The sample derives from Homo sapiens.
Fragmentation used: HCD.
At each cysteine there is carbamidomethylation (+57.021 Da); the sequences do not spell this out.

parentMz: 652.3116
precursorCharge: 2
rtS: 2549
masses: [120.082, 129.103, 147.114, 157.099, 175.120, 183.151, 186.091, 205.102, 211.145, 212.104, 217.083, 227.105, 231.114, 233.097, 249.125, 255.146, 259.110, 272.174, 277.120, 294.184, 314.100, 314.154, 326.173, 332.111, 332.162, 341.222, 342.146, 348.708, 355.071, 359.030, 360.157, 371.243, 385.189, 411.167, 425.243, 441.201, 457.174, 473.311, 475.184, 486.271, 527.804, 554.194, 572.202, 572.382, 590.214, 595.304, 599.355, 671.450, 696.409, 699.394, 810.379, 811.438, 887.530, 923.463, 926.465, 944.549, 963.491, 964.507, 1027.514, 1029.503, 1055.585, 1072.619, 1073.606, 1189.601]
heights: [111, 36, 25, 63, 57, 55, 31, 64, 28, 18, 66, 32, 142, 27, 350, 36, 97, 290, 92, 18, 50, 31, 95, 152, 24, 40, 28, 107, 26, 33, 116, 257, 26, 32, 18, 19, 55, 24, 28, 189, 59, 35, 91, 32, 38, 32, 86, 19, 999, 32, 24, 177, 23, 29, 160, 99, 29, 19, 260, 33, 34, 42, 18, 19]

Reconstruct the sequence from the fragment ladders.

The precursor ion (m/z 652.3116, charge 2+) has a neutral mass of 1302.609 Da.

y fragments, read from the C-terminus, starting with one water and one proton (19.018):
y1 175.120: +156.102 = R
y2 272.174: +97.054 = P
y3 371.243: +99.069 = V
y4 486.271: +115.028 = D
y5 599.355: +113.084 = L/I
y6 696.409: +97.054 = P
y7 811.438: +115.029 = D
y8 926.465: +115.027 = D
y9 1027.514: +101.049 = T
From the last y ion up to MH+: 276.10 = a mass that would fit E + F

The steps fix {276.10}TDDPLDVPR, where a mass stands for residues that they leave open. L is written for L/I.

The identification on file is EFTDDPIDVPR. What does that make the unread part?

EF weighs 276.111, for the gap of 276.10.
Calculated mass 1302.609 Da; observed 1302.609 Da.

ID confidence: 0.99
Fragment annotation: imm(F) = 120.082, y1 = 175.120, int(PI-CO) = 183.151, int(PI) = 211.145, int(TD) = 217.083, a2 = 249.125, y2-NH3 = 255.146, b2-H2O = 259.110, y2 = 272.174, b2 = 277.120, int(TDD-H2O) = 314.100, int(DPI) = 326.173, int(TDD) = 332.111, y6++ = 348.708, b3-H2O = 360.157, y3 = 371.243, int(PIDV) = 425.243, int(DDPI) = 441.201, b4-H2O = 475.184, y4 = 486.271, b5-H2O = 590.214, y5 = 599.355, y6 = 696.409, y7 = 811.438, y8 = 926.465, y9 = 1027.514